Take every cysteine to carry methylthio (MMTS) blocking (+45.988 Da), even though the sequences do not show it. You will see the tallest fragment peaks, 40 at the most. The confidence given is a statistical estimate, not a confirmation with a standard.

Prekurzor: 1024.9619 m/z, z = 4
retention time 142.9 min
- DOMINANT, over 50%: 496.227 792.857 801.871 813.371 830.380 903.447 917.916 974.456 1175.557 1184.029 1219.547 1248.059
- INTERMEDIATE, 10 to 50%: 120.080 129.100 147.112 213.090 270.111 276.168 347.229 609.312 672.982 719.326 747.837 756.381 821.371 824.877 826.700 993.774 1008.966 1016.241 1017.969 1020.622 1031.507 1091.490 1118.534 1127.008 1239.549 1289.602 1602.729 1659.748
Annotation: 147.11 y1; 347.23 y3; 496.23 y4; 609.31 y5; 756.38 y6; 903.45 y7; 1031.51 y8; 1118.53 y9; 1175.56 y10; 1289.60 y11; 1602.73 y14; 801.87 y14 2+; 1659.75 y15; 830.38 y15 2+; 276.17 b2; 719.33 b11 2+; 747.84 b12 2+; 824.88 b14 2+; 917.92 b15 2+; 974.46 b16 2+; 1017.97 b17 2+; 1091.49 b18 2+; 1127.01 b19 2+; 1184.03 b20 2+; 1219.55 b21 2+; 813.37 b21 3+; 1248.06 b22 2+; 993.77 b27 3+; 792.86 y14-H2O 2+; 821.37 y15-H2O 2+; 1008.97 b17-H2O 2+; 1239.55 b22-NH3 2+; 270.11 int(GPD); 120.08 imm F
Peptide call: FKDENFDLQHYGPGWLSM(+15.99)ANAGPDTNGSQFFICTVK (confidence 99%)
Molecular formula: C183H262N46O56S3 | Precursor mass error: -1.1 ppm | Cleavages seen: 22 of 35 | Protein match: Peptidyl-prolyl cis-trans isomerase (HPBE_LOCUS18682, A0A183G9Q2) | Residues: 127-162 | Organism: Heligmosomoides polygyrus | Precursor neutral mass: 4095.818 Da

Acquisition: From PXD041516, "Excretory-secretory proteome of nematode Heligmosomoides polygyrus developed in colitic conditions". The biological material was derived from Heligmosomoides polygyrus bakeri. Experimental condition: material: excretory-secretory products; time: L4 stage (6 days post infection). The digestion used trypsin. For these measurements the instrument was LTQ Orbitrap Elite.